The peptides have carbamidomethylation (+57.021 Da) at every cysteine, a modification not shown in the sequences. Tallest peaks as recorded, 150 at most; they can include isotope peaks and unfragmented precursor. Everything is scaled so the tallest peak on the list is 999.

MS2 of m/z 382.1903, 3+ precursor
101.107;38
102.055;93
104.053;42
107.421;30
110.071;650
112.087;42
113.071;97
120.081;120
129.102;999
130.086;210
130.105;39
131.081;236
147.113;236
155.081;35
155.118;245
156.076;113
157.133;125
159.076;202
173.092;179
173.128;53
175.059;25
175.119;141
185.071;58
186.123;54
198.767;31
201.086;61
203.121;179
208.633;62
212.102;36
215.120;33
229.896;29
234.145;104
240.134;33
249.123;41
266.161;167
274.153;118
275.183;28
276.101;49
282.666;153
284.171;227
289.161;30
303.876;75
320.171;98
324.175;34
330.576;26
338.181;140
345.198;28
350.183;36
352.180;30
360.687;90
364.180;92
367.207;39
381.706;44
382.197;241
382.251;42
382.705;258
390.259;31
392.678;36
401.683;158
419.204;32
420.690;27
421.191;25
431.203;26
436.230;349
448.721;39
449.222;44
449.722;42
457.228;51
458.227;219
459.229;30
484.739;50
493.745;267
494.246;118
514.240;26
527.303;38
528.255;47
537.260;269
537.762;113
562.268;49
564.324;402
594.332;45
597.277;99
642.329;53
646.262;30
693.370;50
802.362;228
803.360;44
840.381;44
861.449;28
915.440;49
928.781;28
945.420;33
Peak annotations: 101.11 -> immonium K | 110.07 -> immonium H | 112.09 -> immonium R-NH3 | 129.10 -> y1-H2O | 130.09 -> y1-NH3 | 130.11 -> y1-H2O isotope | 131.08 -> a2 | 147.11 -> y1 | 159.08 -> b2 | 212.10 -> b3-H2O | 234.15 -> y2 | 392.68 -> y6-H2O++ | 401.68 -> y6++ | 449.22 -> y7-H2O++ | 449.72 -> y7-H2O++ isotope | 458.23 -> y7++ | 484.74 -> y8-H2O++ | 493.75 -> y8++ | 494.25 -> y8++ isotope | 527.30 -> y4 | 528.26 -> y9-H2O++ | 537.26 -> y9++ | 537.76 -> y9++ isotope | 642.33 -> y5 | 802.36 -> y6 | 803.36 -> y6 isotope | 915.44 -> y7
Match: ASALCDRHSK (prob. 99%)
Mods: only the fixed ones; Formula: C45H77N17O16S; Calculated mass: 1143.5455 Da; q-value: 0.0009; Protein match: Serine/threonine-protein phosphatase 2A 55 kDa regulatory subunit B alpha isoform (PPP2R2A, P63151); Location: 258-267; Taxon: Homo sapiens; Stretches of unproven order: R7-H8

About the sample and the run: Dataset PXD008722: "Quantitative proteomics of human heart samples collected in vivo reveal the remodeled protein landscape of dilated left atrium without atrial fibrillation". The material is from Homo sapiens. Recorded for this sample: material: right atrium biopsy; clinical group: mitral valve regurgitation; fraction: 6. For digestion, trypsin was used. Spectra were acquired by HCD fragmentation; the instrument was Q Exactive.